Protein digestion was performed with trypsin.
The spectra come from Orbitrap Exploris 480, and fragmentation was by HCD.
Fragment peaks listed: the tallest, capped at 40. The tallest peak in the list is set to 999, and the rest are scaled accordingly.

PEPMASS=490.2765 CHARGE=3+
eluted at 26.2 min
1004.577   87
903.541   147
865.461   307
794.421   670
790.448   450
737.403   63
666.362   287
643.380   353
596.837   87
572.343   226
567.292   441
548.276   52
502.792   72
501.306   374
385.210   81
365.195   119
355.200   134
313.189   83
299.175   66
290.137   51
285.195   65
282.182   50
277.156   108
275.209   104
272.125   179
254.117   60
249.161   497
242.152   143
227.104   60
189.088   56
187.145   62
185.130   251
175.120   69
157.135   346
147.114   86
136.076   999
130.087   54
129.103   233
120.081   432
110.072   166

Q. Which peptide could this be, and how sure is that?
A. YLSTTLFAAPEKK [0.99]

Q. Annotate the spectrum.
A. 120.081 [imm F], 129.103 [y1-H2O], 130.087 [y1-NH3], 136.076 [imm Y], 147.114 [y1], 189.088 [ST internal], 227.104 [PE internal], 242.152 [y4-H2O^2], 249.161 [a2], 272.125 [STT-H2O internal], 275.209 [y2], 277.156 [b2], 290.137 [STT internal], 313.189 [y6-H2O^2], 355.200 [PEK internal], 501.306 [y4], 502.792 [y9^2], 548.276 [b5-H2O], 572.343 [y5], 596.837 [y11^2], 643.380 [y6], 790.448 [y7], 903.541 [y8], 1004.577 [y9]
Apparently also in the isolation window: IAGAVGFSTR [z=2] - 175.120 [y1], 185.130 [b2], 567.292 [y5], 666.362 [y6], 737.403 [y7], 794.421 [y8], 865.461 [y9]